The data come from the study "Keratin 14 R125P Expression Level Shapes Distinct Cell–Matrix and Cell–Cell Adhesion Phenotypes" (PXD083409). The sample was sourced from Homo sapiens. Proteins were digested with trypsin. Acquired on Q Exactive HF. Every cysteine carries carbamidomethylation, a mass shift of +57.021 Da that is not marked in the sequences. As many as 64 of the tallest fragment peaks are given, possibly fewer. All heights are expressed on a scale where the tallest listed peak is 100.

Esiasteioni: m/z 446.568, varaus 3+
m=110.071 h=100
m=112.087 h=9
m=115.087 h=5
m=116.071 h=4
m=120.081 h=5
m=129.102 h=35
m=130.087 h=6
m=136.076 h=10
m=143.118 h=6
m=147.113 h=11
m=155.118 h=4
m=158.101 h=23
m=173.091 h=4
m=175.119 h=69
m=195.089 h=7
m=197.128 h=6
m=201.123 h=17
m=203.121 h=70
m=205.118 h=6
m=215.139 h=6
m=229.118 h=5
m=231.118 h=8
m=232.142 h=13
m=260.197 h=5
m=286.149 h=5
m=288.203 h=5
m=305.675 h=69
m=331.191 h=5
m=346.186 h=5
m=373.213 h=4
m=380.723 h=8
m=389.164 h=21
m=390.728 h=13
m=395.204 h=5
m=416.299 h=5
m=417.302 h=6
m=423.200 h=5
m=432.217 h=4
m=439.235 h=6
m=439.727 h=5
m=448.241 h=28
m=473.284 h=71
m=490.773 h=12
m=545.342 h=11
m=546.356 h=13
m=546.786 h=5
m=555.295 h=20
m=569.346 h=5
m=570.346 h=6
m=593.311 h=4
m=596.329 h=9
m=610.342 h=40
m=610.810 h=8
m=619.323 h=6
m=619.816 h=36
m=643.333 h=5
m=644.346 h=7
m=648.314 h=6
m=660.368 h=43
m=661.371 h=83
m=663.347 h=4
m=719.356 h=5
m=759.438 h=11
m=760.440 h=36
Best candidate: VEQ[Deamidated]IRDHINGR
Assignment confidence: very likely, 95%
Competing matches: VEQIRDHIN[Deamidated]GR (long shot, 5%)
PTMs: deamidation on Q3
Formula: C55H92N20O19
Protein's organism: Homo sapiens
Neutral mass: 1336.682 Da
Stretches of unproven order: I4-D6, H7-I8
Fragment matches under the best match: [(175.119, "y1"), (232.142, "y2"), (346.186, "y3"), (596.329, "y5"), (490.773, "y8²⁺"), (555.295, "y9²⁺"), (619.816, "y10²⁺"), (229.118, "b2"), (546.786, "y9-NH3²⁺"), (610.810, "y10-H2O²⁺"), (201.123, "a2"), (110.071, "imm(H)"), (112.087, "imm(R-NH3)")]